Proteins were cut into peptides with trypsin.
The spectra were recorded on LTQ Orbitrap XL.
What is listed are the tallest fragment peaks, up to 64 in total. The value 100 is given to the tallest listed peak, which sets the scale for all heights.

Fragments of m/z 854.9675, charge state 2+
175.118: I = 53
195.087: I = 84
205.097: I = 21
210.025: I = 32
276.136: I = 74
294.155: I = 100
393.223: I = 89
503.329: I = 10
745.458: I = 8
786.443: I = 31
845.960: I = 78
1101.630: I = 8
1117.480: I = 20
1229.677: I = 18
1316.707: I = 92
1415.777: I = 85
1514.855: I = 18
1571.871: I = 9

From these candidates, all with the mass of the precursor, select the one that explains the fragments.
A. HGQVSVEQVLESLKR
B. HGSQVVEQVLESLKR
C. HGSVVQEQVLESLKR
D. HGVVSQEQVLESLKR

Best fit: D
How many b and y ions does each candidate match? 8 for A, 8 for B, 9 for C and 13 for D.

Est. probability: 99%
Annotation: 294.155 = b3, 1316.707 = y11, 393.223 = b4, 1415.777 = y12, 195.087 = b2, 845.960 = p-H2O++, 175.118 = y1, 786.443 = y14++, 1514.855 = y13, 1229.677 = y10, 503.329 = y4, 1571.871 = y14, 1101.630 = y9, 745.458 = y6